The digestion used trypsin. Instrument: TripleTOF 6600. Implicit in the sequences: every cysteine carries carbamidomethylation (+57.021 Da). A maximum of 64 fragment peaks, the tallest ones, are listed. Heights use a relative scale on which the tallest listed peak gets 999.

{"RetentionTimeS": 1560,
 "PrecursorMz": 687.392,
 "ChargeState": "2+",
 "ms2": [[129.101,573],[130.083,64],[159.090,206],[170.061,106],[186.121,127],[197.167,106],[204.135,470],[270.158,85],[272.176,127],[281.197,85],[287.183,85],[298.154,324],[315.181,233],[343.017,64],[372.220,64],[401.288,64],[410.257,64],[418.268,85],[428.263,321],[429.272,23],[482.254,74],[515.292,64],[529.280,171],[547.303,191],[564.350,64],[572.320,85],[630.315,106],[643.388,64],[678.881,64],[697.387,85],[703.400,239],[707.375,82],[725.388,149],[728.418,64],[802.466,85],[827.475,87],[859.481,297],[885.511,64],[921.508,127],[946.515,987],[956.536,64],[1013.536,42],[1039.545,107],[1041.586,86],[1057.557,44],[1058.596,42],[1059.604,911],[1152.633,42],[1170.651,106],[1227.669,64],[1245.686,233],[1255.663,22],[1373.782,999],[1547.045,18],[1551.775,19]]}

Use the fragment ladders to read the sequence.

Precursor: m/z 687.392; charge: 2+; neutral mass: 1372.769 Da.

y series (read from the C-terminus; start 19.018, water plus a proton):
y2 204.135: +185.117 = a gap that fits G + K (order open)
y4 418.268: +214.133 = a gap that fits L/I + T (order open)
y5 547.303: +129.035 = E
y? 703.400: +156.097 = a gap that fits R, or G + V (order open)
y? 802.466: +99.066 = V
y? 859.481: +57.015 = G
y? 946.515: +87.034 = S
y? 1059.604: +113.089 = L/I
y? 1245.686: +186.082 = W
Gap from the last y ion to MH+: 128.09 = K

b series read N-terminus first; origin at a proton (1.007):
b2 315.181: +314.174 = a gap that fits K + W (order open)
b3 428.263: +113.082 = L/I
b4 515.292: +87.029 = S
b5 572.320: +57.028 = G
b? 728.418: +156.098 = a gap that fits R, or G + V (order open)
b? 827.475: +99.057 = V
b? 956.536: +129.061 = E
b? 1170.651: +214.115 = a gap that fits D + V, or L/I + T (order open)
b? 1227.669: +57.018 = G
Gap from the last b ion to MH+ - H2O: 128.10 = K

Across the two ladders, b 728.418 to the complement of y 703.400: 57.03 = G

That gives KWLSGVGVE<gap 214.115>GK; these steps do not settle the rest. Each L may be isoleucine.

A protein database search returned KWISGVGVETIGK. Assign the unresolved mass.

TI accounts for the 214.115 gap (calc. 214.132).
Calculated mass 1372.771 Da; observed 1372.769 Da.

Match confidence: near certain, 99%
What each peak is: 1373.78: prec, 946.52: y10, 1059.60: y11, 129.10: y1-H2O, 204.14: y2, 298.15: b2-NH3, 428.26: b3, 859.48: y9, 703.40: y7, 315.18: b2, 1245.69: y12, 159.09: imm. W, 547.30: y5, 529.28: b10^2, 1039.55: b10-H2O, 1170.65: b11, 827.48: b8, 1041.59: y11-H2O, 287.18: a2, 418.27: y4, 572.32: b5, 802.47: y8, 410.26: b3-H2O, 515.29: b4, 678.88: prec-NH3^2, 728.42: b7, 956.54: b9, 1227.67: b12, 1057.56: b10, 1152.63: b11-H2O